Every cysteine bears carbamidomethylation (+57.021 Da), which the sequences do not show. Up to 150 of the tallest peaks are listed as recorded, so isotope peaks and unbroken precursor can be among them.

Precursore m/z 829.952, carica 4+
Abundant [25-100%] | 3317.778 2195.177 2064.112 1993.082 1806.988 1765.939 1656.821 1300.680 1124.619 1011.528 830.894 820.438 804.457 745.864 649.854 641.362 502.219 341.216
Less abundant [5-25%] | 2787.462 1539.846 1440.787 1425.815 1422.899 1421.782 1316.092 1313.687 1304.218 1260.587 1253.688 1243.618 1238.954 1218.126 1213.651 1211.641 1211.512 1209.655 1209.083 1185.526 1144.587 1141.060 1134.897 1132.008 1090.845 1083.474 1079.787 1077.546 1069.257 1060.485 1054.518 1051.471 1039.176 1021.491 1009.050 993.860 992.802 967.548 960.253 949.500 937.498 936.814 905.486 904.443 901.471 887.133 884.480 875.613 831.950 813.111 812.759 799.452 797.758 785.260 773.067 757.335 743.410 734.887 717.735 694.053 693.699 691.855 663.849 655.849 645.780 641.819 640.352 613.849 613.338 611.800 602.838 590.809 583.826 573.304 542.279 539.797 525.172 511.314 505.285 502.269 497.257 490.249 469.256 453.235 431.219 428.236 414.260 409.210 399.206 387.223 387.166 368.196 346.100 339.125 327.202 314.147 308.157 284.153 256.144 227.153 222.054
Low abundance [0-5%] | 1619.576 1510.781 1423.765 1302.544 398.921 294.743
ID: ANQVIRCK(ac)AAVAWEAGKPLSIEEIEVAPPK
How sure: 0.50
Close rivals: ANQVIRCKAAVAWEAGK(ac)PLSIEEIEVAPPK - 0.35
Source protein: Alcohol dehydrogenase class-3 (Adh5, P28474)
Protein positions: 2-31
Taxon: Mus musculus
Neutral mass: 3315.779 Da
Annotated peaks under the best match: 2064.11 y19, 1011.53 y9, 341.22 y3, 820.44 b14^2, 1806.99 y17, 1124.62 y10, 1993.08 b18, 1211.64 y11, 497.26 y9-H2O^2, 1218.13 b22^2, 314.15 b3, 511.31 y5, 1209.66 b22-NH3^2, 1253.69 b11, 1421.78 y13, 1510.78 b13

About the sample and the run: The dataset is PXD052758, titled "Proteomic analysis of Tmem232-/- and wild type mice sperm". The specimen is from Mus musculus. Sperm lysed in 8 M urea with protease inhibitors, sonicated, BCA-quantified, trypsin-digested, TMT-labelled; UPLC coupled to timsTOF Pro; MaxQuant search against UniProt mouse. The sample: material: sperm from caudal epididymis; time: 8 weeks old; multiplexed genotypes: Tmem232 knockout and wild type. Peptides were produced with trypsin as the protease. Tandem mass spectra were obtained on timsTOF Pro. Fragments with a clear isotope pattern were recalculated as singly charged ions.